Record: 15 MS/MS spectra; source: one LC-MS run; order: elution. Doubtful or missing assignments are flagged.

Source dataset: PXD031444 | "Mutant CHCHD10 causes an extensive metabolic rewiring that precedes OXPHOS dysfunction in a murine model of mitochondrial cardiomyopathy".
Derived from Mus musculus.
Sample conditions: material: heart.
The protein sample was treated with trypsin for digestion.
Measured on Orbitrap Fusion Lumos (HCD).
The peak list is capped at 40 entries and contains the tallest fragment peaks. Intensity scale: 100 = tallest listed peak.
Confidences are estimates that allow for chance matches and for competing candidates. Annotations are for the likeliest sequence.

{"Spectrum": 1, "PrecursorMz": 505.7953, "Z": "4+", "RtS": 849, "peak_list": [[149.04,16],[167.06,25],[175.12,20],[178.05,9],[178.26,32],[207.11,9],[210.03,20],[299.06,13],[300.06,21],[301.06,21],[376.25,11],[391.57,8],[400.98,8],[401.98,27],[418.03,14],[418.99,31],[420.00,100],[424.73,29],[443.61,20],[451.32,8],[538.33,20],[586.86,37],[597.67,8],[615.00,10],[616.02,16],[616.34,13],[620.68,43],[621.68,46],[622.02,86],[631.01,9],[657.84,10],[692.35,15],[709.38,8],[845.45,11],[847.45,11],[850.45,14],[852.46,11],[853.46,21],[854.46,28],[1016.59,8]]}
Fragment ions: 175.12 y1 +R; 538.33 y8^2; 586.86 y9^2 +P; 391.57 y9^3; 443.61 y10^3 +R; 376.25 b1 +(tmtpro)-A; 692.35 b4 +SND; 424.73 b5^2 +R; 657.84 b11^2; 616.02 b13^3 +VK(tmtpro)
Best match: (tmtpro)-ASNDRPPGTGGVK(tmtpro)R
Chance of being right: 90%
Modified residues: a TMTpro tag on the N-terminus and a TMTpro tag on K13
Theoretical neutral mass: 2019.1471 Da
Precursor mass error: +2.5 ppm
Bonds covered: 6 of 13
Protein: Adenylosuccinate synthetase isozyme 1 (Adss1, P28650)
Species: Mus musculus

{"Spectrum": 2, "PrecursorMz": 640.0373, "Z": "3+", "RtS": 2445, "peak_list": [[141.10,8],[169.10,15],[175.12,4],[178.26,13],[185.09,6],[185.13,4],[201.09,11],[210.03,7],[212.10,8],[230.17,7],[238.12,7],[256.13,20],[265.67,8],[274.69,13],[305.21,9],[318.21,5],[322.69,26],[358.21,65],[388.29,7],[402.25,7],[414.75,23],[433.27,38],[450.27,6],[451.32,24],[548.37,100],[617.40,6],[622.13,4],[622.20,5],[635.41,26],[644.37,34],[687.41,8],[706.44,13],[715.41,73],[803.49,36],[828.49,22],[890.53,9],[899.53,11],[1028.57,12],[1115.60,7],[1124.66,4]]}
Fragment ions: 451.32 y1 +K(tmtpro); 548.37 y2 +P; 274.69 y2^2; 635.41 y3 +S; 318.21 y3^2; 706.44 y4 +A; 803.49 y5 +P; 402.25 y5^2; 890.53 y6 +S; 433.27 b2 +(tmtpro)-GA; 644.37 b4 +PN; 715.41 b5 +A; 828.49 b6 +L; 899.53 b7 +A; 1028.57 b8 +E; 1115.60 b9 +S; 617.40 y3-18; 687.41 a5; 141.10 internal AP-28; 169.10 internal AP; 185.09 internal SP; 185.13 internal AL; 201.09 internal AE; 212.10 internal PN; 238.12 internal SPA-18; 256.13 internal SPA; 305.21 cleaved tag
Best match: (tmtpro)-GAPNALAESPASPK(tmtpro)
Chance of being right: 99%
Modified residues: a TMTpro tag on the N-terminus and a TMTpro tag on K14
Theoretical neutral mass: 1917.0817 Da
Precursor mass error: +4.4 ppm
Bonds covered: 11 of 13
Protein: Nascent polypeptide-associated complex subunit alpha, muscle-specific form (Naca, P70670)
Species: Mus musculus

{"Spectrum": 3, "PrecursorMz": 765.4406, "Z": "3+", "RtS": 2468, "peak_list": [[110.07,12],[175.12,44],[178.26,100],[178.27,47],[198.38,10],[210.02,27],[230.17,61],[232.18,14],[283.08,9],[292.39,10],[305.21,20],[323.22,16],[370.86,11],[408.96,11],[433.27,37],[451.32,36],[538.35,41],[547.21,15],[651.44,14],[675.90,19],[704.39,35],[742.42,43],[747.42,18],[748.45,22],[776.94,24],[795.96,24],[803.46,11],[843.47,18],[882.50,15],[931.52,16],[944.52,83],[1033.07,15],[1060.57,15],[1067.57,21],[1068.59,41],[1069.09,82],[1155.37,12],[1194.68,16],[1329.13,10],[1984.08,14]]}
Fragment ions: 175.12 y1 +R; 742.42 y7; 843.47 y8 +T; 944.52 y9 +T; 795.96 y12^2 +VK(tmtpro)D; 931.52 y15^2 +GVD; 433.27 b1 +(tmtpro)-Q; 704.39 b4 +GVD; 803.46 b5 +V; 675.90 b7^2 +K(tmtpro)D; 776.94 b9^2 +TT; 882.50 b11^2 +PN; 748.45 internal VK(tmtpro)DT; 305.21 cleaved tag
Best match: (tmtpro)-QGVDVK(tmtpro)DTTPNVASVR
Chance of being right: 99%
Modified residues: a TMTpro tag on the N-terminus and a TMTpro tag on K6
Theoretical neutral mass: 2293.2887 Da
Precursor mass error: +4.9 ppm
Bonds covered: 8 of 15
Protein: Platelet glycoprotein Ib alpha chain (Gp1ba, O35930)
Species: Mus musculus

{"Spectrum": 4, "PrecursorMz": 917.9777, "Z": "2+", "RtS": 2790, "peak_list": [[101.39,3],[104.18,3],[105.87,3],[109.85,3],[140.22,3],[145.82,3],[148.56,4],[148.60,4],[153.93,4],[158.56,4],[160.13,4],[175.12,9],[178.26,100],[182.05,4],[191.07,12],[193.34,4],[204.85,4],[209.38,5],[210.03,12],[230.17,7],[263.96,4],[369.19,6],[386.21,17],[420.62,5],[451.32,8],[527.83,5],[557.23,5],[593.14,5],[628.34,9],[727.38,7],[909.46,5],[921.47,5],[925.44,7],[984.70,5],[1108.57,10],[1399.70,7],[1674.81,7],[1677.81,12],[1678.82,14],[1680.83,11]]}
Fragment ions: 175.12 y1 +R; 386.21 y3 +PN; 628.34 y5 +LE; 1108.57 y9; 1399.70 y12 +GAY; 727.38 b4; 369.19 y3-17; 909.46 parent-17^2
Best match: (tmtpro)-MGAYHTIELEPNR
Chance of being right: 90%
Modified residues: a TMTpro tag on the N-terminus
Theoretical neutral mass: 1833.9368 Da
Precursor mass error: +2.2 ppm
Bonds covered: 5 of 12
Protein: Protein pelota homolog (Pelo, Q80X73)
Species: Mus musculus

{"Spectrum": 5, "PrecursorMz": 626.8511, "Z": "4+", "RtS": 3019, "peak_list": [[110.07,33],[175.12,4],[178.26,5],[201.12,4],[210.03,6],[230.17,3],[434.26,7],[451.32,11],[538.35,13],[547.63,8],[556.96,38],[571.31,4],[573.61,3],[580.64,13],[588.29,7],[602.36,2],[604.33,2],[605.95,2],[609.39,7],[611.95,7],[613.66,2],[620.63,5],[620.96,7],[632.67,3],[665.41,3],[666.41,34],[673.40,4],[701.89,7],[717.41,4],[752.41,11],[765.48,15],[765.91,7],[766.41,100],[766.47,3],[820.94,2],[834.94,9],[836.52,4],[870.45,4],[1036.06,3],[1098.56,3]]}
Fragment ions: 451.32 y1 +K(tmtpro); 538.35 y2 +S; 609.39 y3 +A; 666.41 y4 +G; 765.48 y5 +V; 836.52 y6 +A; 1036.06 y17^2; 434.26 b1 +(tmtpro)-E; 717.41 b4 +PSV; 701.89 b10^2; 766.41 b11^2 +E; 834.94 b12^2 +H; 556.96 b12^3; 870.45 b13^2 +A; 580.64 b13^3; 613.66 b14^3 +V; 632.67 b15^3 +G; 110.07 imm(H)
Best match: (tmtpro)-EPSVIGRPDFEHAVGASK(tmtpro)
Chance of being right: 99%
Modified residues: a TMTpro tag on the N-terminus and a TMTpro tag on K18
Theoretical neutral mass: 2503.3680 Da
Precursor mass error: +2.9 ppm
Bonds covered: 10 of 17
Protein: Nebulette (Nebl, Q0II04)
Species: Mus musculus

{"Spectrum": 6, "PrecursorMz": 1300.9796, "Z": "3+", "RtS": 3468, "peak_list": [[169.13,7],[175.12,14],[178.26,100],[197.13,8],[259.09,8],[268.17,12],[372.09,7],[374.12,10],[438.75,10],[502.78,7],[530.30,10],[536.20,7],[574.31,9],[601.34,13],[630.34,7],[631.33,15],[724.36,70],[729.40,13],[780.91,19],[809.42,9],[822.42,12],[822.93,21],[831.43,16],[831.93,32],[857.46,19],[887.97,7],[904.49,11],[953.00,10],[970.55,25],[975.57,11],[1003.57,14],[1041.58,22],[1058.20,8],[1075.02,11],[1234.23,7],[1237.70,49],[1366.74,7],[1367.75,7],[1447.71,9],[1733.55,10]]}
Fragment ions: 175.12 y1 +R; 530.30 y4 +QQV; 601.34 y5 +A; 729.40 y6 +Q; 857.46 y7 +Q; 970.55 y8 +L; 1041.58 y9 +A; 1237.70 y11 +PV; 1366.74 y12 +E; 904.49 b6; 1003.57 b7 +V; 574.31 b9^2 +GS; 631.33 b10^2 +N; 1447.71 b12 +AD; 724.36 b12^2; 780.91 b13^2 +L; 831.43 b14^2 +T; 887.97 b15^2 +I; 822.42 b14-18^2; 975.57 a7; 169.13 internal PV-28; 197.13 internal PV; 259.09 internal EE; 268.17 internal PVA; 374.12 internal EED; 822.93 b14-18^2+i; 831.93 b14^2+i; 1367.75 y12+i
Best match: (tmtpro)-RGNNSAVGSNADLTIEEDEEEEPVALQQAQQVR
Chance of being right: 99%
Modified residues: a TMTpro tag on the N-terminus
Theoretical neutral mass: 3899.9058 Da
Precursor mass error: +2.9 ppm
Bonds covered: 17 of 32
Protein: Caveolae-associated protein 2 (Cavin2, Q63918)
Species: Mus musculus

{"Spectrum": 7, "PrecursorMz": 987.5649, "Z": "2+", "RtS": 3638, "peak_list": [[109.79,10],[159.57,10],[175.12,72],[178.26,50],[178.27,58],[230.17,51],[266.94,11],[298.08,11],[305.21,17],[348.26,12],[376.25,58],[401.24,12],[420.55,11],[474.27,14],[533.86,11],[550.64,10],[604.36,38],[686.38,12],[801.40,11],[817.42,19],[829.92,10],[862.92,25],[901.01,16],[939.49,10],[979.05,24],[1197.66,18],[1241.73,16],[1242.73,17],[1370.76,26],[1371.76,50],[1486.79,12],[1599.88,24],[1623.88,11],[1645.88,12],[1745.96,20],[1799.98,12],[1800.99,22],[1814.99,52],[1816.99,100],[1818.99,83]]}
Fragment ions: 175.12 y1 +R; 474.27 y4 +ALD; 1370.76 y9; 376.25 b1 +(tmtpro)-A; 604.36 b3 +LD; 348.26 a1; 979.05 parent-17^2; 305.21 cleaved tag
Best match: (tmtpro)-ALDEATK(tmtpro)YALDR
Chance of being right: 90%
Modified residues: a TMTpro tag on the N-terminus and a TMTpro tag on K7
Theoretical neutral mass: 1973.1079 Da
Precursor mass error: +3.7 ppm
Bonds covered: 4 of 11
Protein: Medium-chain specific acyl-CoA dehydrogenase, mitochondrial (Acadm, P45952)
Species: Mus musculus

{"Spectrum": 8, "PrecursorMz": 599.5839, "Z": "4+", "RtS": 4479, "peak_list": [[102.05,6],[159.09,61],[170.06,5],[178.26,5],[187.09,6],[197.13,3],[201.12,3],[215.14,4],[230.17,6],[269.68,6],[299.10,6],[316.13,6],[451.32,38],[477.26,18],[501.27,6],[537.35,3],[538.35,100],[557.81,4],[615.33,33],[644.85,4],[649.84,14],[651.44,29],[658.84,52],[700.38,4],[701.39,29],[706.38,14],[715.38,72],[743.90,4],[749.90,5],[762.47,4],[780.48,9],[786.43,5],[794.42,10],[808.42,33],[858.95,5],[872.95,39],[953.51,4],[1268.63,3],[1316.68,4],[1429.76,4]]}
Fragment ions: 451.32 y1 +K(tmtpro); 538.35 y2 +S; 269.68 y2^2; 651.44 y3 +I; 780.48 y4 +E; 477.26 b2 +(tmtpro)-GD; 501.27 b7^2; 557.81 b8^2 +I; 615.33 b9^2 +D; 1316.68 b10 +S; 658.84 b10^2; 1429.76 b11 +L; 715.38 b11^2; 808.42 b12^2 +W; 872.95 b13^2 +E; 762.47 y4-18; 649.84 b10-18^2; 706.38 b11-18^2; 201.12 internal SL; 316.13 internal WE; 102.05 imm(E); 159.09 imm(W)
Best match: (tmtpro)-GDARPAEIDSLWEISK(tmtpro)
Chance of being right: 99%
Modified residues: a TMTpro tag on the N-terminus and a TMTpro tag on K16
Theoretical neutral mass: 2394.3040 Da
Precursor mass error: +1.0 ppm
Bonds covered: 10 of 15
Protein: NADH dehydrogenase [ubiquinone] flavoprotein 1, mitochondrial (Ndufv1, Q91YT0)
Species: Mus musculus

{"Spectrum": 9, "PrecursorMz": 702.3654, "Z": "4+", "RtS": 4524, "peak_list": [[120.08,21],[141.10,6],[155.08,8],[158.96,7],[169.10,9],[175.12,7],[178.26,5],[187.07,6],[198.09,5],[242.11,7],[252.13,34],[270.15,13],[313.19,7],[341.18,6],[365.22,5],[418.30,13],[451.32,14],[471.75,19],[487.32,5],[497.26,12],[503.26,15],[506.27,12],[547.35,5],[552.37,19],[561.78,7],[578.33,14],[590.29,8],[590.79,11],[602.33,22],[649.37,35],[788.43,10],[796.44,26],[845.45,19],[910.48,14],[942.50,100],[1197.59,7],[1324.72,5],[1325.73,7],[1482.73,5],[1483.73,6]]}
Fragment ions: 175.12 y1 +R; 503.26 y4 +AQE; 252.13 y4^2; 602.33 y5 +V; 788.43 y7 +SV; 845.45 y8 +G; 942.50 y9 +P; 471.75 y9^2; 1324.72 y13; 418.30 b1 +(tmtpro)-I; 578.33 b2 +C(cam); 649.37 b3 +A; 796.44 b4 +F; 910.48 b5 +N; 1197.59 b8 +TEG; 1482.73 b11 +VGE; 141.10 internal PA-28; 155.08 internal PG; 169.10 internal PA; 187.07 internal EG; 242.11 internal PGS; 270.15 internal PAT; 341.18 internal PGSV; 120.08 imm(F); 1325.73 y13+i; 1483.73 b11+i
Best match: (tmtpro)-IC(cam)AFNTEGVGEPATIPGSVVAQER
Chance of being right: 99%
Modified residues: a TMTpro tag on the N-terminus and carbamidomethylation on C2
Theoretical neutral mass: 2805.4292 Da
Precursor mass error: +1.2 ppm
Bonds covered: 13 of 23
Protein: Titin (Ttn, A2ASS6)
Species: Mus musculus

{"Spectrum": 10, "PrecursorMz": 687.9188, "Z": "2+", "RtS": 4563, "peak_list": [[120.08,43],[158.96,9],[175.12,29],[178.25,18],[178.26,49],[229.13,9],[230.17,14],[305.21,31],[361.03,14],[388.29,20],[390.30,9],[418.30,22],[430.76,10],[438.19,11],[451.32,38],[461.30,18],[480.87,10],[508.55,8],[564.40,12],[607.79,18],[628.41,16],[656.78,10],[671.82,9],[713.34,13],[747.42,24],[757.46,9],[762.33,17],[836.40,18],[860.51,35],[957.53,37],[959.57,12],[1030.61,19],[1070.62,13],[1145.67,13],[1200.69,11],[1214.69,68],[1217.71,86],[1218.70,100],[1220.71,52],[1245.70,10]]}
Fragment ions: 175.12 y1 +R; 628.41 y6; 757.46 y7 +E; 957.53 y9 +AE; 418.30 b1 +(tmtpro)-I; 747.42 b4 +AEE; 860.51 b5 +L; 959.57 b6 +V; 1030.61 b7 +A; 229.13 y2-17; 390.30 a1; 305.21 cleaved tag
Best match: (tmtpro)-IAEELVAVAR
Chance of being right: 99%
Modified residues: a TMTpro tag on the N-terminus
Theoretical neutral mass: 1373.8203 Da
Precursor mass error: +2.0 ppm
Bonds covered: 7 of 9
Protein: Protein phosphatase 1F (Ppm1f, Q8CGA0)
Species: Mus musculus

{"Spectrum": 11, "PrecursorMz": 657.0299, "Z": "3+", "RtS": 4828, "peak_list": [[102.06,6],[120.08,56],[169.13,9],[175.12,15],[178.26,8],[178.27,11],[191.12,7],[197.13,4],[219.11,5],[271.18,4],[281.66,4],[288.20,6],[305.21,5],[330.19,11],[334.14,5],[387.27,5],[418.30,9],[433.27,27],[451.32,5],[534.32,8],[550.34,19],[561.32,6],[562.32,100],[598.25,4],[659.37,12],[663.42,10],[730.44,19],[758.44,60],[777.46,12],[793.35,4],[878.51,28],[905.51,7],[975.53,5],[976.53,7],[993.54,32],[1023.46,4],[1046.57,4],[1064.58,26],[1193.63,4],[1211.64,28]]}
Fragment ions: 175.12 y1 +R; 288.20 y2 +L; 387.27 y3 +V; 550.34 y4 +Y; 663.42 y5 +L; 777.46 y6 +N; 878.51 y7 +T; 993.54 y8 +D; 1064.58 y9 +A; 1211.64 y10 +F; 433.27 b1 +(tmtpro)-Q; 562.32 b2 +E; 659.37 b3 +P; 758.44 b4 +V; 905.51 b5 +F; 271.18 y2-17; 975.53 y8-18; 1046.57 y9-18; 1193.63 y10-18; 534.32 a2; 730.44 a4; 169.13 internal PV-28; 191.12 internal FA-28; 197.13 internal PV; 219.11 internal FA; 334.14 internal FAD; 102.06 imm(E); 120.08 imm(F); 305.21 cleaved tag
Best match: (tmtpro)-QEPVFADTNLYVLR
Chance of being right: 99%
Modified residues: a TMTpro tag on the N-terminus
Theoretical neutral mass: 1968.0641 Da
Precursor mass error: +1.9 ppm
Bonds covered: 13 of 13
Protein: Histone-lysine N-methyltransferase Smyd1 (Smyd1, P97443)
Species: Mus musculus

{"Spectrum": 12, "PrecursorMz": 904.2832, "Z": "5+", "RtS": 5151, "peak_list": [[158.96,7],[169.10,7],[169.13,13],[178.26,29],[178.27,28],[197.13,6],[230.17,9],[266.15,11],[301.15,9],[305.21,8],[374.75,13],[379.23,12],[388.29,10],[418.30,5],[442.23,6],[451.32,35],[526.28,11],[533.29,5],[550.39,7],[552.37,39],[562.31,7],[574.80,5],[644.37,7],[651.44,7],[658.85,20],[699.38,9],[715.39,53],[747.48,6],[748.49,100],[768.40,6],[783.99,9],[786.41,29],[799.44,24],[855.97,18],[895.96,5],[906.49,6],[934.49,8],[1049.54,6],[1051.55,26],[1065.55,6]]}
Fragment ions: 451.32 y1 +K(tmtpro); 552.37 y2 +T; 651.44 y3 +V; 748.49 y4 +P; 374.75 y4^2; 562.31 b3 +(tmtpro)-GAE; 699.38 b4 +H; 786.41 b5 +S; 442.23 b6^2 +P; 1051.55 b8 +PA; 526.28 b8^2; 574.80 b9^2 +P; 658.85 b11^2 +PA; 715.39 b12^2 +L; 799.44 b14^2 +PA; 855.97 b15^2 +L; 768.40 b5-18; 169.10 internal PA; 169.13 internal VP-28; 197.13 internal VP; 266.15 internal PPA; 379.23 internal PPAL; 305.21 cleaved tag
Best match: (tmtpro)-GAEHSPPAPPALPALMEEMGK(tmtpro)DTEASSSATTVPVTK(tmtpro)
Chance of being right: 90%
Modified residues: a TMTpro tag on the N-terminus, a TMTpro tag on K21 and a TMTpro tag on K36
Theoretical neutral mass: 4516.3651 Da
Precursor mass error: +3.2 ppm
Bonds covered: 14 of 35
Protein: Cardiomyopathy-associated protein 5 (Cmya5, E9QLJ0)
Species: Mus musculus

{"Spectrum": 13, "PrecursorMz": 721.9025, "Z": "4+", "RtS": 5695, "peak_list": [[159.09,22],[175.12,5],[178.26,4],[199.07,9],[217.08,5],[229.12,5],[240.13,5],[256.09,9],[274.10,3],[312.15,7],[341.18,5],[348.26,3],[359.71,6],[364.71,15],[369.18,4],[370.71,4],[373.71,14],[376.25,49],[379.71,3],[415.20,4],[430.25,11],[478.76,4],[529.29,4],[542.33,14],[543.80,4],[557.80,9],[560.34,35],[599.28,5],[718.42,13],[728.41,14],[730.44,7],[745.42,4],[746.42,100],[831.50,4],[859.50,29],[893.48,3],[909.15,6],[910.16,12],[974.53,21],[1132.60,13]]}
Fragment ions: 175.12 y1 +R; 893.48 b10^2; 159.09 imm(W)
Best match: (tmtpro)-LEQAEK(tmtpro)GYEEWLLNEIRR
Chance of being right: 60%

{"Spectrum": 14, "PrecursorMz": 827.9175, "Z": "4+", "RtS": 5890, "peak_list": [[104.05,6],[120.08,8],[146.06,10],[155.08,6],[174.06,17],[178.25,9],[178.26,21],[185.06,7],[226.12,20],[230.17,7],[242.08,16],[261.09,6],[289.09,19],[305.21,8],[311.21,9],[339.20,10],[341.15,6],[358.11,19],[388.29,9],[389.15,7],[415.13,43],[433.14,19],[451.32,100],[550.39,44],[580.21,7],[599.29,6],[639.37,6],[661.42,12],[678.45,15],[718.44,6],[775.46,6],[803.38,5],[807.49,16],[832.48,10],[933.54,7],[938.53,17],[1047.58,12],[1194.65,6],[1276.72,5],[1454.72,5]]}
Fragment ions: 451.32 y1 +K(tmtpro); 550.39 y2 +V; 678.45 y3 +Q; 807.49 y4 +E; 938.53 y5 +M; 1276.72 y9; 174.06 b1 +(ac)-M; 289.09 b2 +D; 433.14 b4 +SG; 580.21 b5 +F; 661.42 y3-17; 358.11 b3-18; 415.13 b4-18; 146.06 a1; 261.09 a2; 155.08 internal PG; 226.12 internal PGA; 339.20 internal PGAI; 341.15 internal DPGA; 389.15 internal MEQ; 599.29 internal PGAIME; 718.44 internal GK(tmtpro)LD; 104.05 imm(M); 120.08 imm(F); 305.21 cleaved tag
Best match: (ac)-MDSGFGSDFGGTGGGK(tmtpro)LDPGAIMEQVK(tmtpro)
Chance of being right: 90%
Modified residues: acetylation on the N-terminus, a TMTpro tag on K16 and a TMTpro tag on K27
Theoretical neutral mass: 3307.6350 Da
Precursor mass error: +1.8 ppm
Bonds covered: 10 of 26
Protein: Mitochondrial import inner membrane translocase subunit Tim13 (Timm13, P62075)
Species: Mus musculus

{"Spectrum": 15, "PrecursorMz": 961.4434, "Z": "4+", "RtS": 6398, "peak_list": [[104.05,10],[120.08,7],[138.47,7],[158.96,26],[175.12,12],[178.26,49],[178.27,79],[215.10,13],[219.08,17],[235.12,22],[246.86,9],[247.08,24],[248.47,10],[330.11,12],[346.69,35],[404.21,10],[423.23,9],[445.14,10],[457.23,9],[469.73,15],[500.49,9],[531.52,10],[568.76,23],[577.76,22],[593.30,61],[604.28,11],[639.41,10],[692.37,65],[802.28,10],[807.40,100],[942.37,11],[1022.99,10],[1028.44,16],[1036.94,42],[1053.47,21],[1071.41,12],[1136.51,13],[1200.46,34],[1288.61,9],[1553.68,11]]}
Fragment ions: 175.12 y1 +R; 942.37 y6; 1071.41 y7 +E; 1200.46 y8 +E; 1036.94 y17^2; 593.30 b3 +(tmtpro)-GC(cam)A; 692.37 b4 +V; 807.40 b5 +D; 1053.47 b7 +MD; 1028.44 y17-17^2; 1136.51 b8-18; 215.10 internal VD; 219.08 internal DM-28; 235.12 internal PH; 247.08 internal DM; 104.05 imm(M); 120.08 imm(F)
Best match: (tmtpro)-GC(cam)AVDMDTALATFIPHDNGPAAIEEC(cam)C(cam)NWFR
Chance of being right: 90%
Modified residues: a TMTpro tag on the N-terminus, carbamidomethylation on C2, carbamidomethylation on C26 and carbamidomethylation on C27
Theoretical neutral mass: 3841.7282 Da
Precursor mass error: +4.2 ppm
Bonds covered: 9 of 30
Protein: Glycogen debranching enzyme (Agl, F8VPN4)
Species: Mus musculus